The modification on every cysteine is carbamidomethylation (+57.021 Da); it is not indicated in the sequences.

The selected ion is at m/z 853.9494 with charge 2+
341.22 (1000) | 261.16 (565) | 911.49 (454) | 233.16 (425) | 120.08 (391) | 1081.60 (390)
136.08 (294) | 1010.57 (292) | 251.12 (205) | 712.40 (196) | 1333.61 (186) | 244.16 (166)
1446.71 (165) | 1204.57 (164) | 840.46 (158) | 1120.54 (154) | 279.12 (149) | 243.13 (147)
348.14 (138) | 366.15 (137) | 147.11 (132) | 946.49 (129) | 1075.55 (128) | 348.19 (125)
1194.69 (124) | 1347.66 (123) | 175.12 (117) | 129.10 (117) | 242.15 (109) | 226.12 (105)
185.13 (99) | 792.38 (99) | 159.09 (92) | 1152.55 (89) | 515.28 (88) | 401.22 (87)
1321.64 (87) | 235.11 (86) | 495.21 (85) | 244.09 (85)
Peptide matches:
1) MFSFLAVAQGSVQPPK - secure
Modifications: none; Chemical formula: C79H123N19O21S; Theoretical neutral mass: 1705.8862 Da; Intensity explained: 74%; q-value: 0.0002; Species: Psylliodes chrysocephalus; Observed mass: 1705.884 Da; Stretches of unproven order: M1-F2, G10-Q13
Peak identities: F immonium (120.08); y1-H2O (129.10); y1 (147.11); LA internal (185.13); QP internal (226.12); FL-CO internal (233.16); FS internal (235.11); AVA internal (242.15); y2 (244.16); a2 (251.12); FL internal (261.16); b2 (279.12); y3 (341.22); b3-H2O (348.14); SFL internal (348.19); b3 (366.15); b4-H2O (495.21); y7 (712.40); y8 (840.46); y9 (911.49); y10 (1010.57); y11 (1081.60); y12 (1194.69); b14-NH3 (1446.71)

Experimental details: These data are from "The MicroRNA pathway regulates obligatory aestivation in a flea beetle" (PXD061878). Sample origin: Psylliodes chrysocephalus. The sample: material: whole body, adult females (pool of 4). The proteins were cleaved with trypsin. Spectra from Q Exactive, fragmentation method HCD.